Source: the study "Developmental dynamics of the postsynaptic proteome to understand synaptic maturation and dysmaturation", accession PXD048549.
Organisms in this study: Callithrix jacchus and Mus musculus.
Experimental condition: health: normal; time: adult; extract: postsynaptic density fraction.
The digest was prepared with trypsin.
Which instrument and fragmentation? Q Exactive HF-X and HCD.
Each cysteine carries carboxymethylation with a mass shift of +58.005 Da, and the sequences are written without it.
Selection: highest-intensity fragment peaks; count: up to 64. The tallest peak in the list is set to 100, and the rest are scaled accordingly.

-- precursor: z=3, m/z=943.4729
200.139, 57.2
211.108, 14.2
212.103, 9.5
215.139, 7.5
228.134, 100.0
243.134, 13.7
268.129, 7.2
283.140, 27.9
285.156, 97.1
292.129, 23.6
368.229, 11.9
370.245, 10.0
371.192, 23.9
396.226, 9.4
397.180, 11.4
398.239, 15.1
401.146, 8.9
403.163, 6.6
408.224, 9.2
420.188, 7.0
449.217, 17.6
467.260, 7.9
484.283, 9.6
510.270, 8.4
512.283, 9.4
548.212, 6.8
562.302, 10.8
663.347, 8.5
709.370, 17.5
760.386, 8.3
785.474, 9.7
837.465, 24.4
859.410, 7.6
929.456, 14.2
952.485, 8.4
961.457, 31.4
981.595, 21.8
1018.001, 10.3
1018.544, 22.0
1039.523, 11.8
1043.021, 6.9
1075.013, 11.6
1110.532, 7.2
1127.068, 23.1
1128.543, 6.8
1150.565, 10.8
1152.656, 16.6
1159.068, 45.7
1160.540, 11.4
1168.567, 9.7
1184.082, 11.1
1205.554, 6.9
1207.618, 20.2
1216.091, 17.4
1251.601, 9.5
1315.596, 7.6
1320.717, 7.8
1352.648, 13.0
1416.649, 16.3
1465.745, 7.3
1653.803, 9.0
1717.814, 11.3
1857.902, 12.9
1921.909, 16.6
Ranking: {"NLGINPANIGFSTLTM[+15.9949]ESDKFICIR": 0.99}
Calculated mass: 2827.3885 Da | Mass error: +3.0 ppm | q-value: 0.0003 | Termini: one end was not made by the enzyme | Residues the ladder does not order: N1-L2, G10-F11, S12-L14, C23-R25
Interpreted peaks: a2 at 200.139, b2-NH3 at 211.108, internal NP at 212.103, internal TL at 215.139, b2 at 228.134, b3-NH3 at 268.129, internal NPA at 283.140, b3 at 285.156, internal GFS at 292.129, a4 at 370.245, internal INPA at 396.226, internal NPAN at 397.180, b4 at 398.239, y3 at 449.217, b5 at 512.283, y4 at 562.302, b7-NH3 at 663.347, y5 at 709.370, y6 at 837.465, y14²⁺ at 859.410, y16-CH4SO²⁺ at 929.456, y7 at 952.485, y16²⁺ at 961.457, y17²⁺ at 1018.001, y8 at 1039.523, y18-CH4SO²⁺ at 1043.021, y18²⁺ at 1075.013, y19²⁺ at 1110.532, y20-CH4SO²⁺ at 1127.068, y9-H2O at 1150.565, y20²⁺ at 1159.068, y9 at 1168.567, y21-CH4SO²⁺ at 1184.082, y21²⁺ at 1216.091, y10-CH4SO at 1251.601, y10 at 1315.596, y11-CH4SO at 1352.648, y11 at 1416.649, y12-CH4SO at 1465.745, y14 at 1717.814, y16-CH4SO at 1857.902, y16 at 1921.909